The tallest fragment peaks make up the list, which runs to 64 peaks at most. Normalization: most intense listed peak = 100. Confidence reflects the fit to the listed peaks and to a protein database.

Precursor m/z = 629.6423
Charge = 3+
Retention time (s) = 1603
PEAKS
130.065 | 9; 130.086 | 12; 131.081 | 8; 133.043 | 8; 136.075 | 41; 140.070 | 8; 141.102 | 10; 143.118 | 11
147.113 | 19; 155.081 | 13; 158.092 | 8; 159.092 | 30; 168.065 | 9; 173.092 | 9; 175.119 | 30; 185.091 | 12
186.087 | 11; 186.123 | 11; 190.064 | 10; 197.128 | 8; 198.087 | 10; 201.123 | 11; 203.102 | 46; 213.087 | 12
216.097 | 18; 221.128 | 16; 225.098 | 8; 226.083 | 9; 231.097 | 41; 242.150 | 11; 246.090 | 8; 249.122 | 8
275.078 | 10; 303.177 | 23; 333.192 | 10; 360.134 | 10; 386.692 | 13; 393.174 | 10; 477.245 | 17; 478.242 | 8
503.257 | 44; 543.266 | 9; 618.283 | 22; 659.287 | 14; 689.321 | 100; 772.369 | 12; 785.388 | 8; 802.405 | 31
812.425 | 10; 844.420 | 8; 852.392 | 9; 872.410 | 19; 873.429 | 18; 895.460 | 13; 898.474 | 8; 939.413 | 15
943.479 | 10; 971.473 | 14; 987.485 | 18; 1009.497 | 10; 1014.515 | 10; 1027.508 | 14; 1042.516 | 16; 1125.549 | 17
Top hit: [+57.0215]-KQC[+57.0215]ANLQNAIADAEQR [80%]; or K[+57.0215]QC[+57.0215]ANLQNAIADAEQR [10%]
The peaks do not settle the modification site.
Protein match: Keratin, type II cytoskeletal 5 (KRT5, P13647) | Species: Homo sapiens
Labelled peaks, assuming the first:
689.321 y6
503.257 y4
802.405 y7
175.119 y1
303.177 y2
618.283 y5
987.485 y9
659.287 b5
386.692 b6++
772.369 b6
186.123 b1
360.134 int. QC[+57.0215]A
543.266 b9++
133.043 immonium C(cam)
158.092 y1-NH3

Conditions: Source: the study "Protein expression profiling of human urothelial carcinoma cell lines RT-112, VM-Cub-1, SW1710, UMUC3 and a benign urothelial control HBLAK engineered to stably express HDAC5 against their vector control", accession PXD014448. Species: Homo sapiens. Recorded for this sample: strain: HBLAK; material: cultured cells; genotype: empty vector control; health: benign urothelial; medium: CnT-Prime epithelial culture medium. The proteins had been digested by trypsin. The spectra come from Q Exactive, and fragmentation was by HCD.